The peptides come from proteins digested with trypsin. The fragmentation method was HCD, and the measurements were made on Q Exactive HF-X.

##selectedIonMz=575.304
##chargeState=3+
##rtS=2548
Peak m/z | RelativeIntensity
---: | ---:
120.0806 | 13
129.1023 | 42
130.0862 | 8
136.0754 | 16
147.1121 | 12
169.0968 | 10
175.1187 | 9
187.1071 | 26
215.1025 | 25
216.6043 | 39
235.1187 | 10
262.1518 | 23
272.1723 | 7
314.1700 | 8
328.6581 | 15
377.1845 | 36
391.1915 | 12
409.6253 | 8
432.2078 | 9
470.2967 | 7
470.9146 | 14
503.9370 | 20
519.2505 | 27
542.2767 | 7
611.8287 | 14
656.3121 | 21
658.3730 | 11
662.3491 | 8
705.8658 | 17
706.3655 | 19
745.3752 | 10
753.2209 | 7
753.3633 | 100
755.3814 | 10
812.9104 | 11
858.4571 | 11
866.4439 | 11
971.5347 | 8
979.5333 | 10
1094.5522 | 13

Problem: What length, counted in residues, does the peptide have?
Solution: It has 15 residues.

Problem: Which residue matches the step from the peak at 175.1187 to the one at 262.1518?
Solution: Here the gap is 87.0331, a match for serine (S) with its residue mass of 87.0320.

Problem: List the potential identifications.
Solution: {"VDVSTKDLLPHQESR": "99%"}

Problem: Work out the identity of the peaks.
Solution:
  175.1187 y1
  262.1518 y2
  391.1915 y3
  519.2505 y4
  656.3121 y5
  328.6581 y5++
  753.3633 y6
  377.1845 y6++
  866.4439 y7
  979.5333 y8
  1094.5522 y9
  611.8287 y10++
  662.3491 y11++
  705.8658 y12++
  470.9146 y12+++
  503.9370 y13+++
  812.9104 y14++
  542.2767 y14+++
  215.1025 b2
  314.1700 b3
  745.3752 b7
  858.4571 b8
  971.5347 b9
  187.1071 a2
  235.1187 internal-PH
  432.2078 internal-STKD
  470.2967 internal-KDLL
  706.3655 y12++ isotope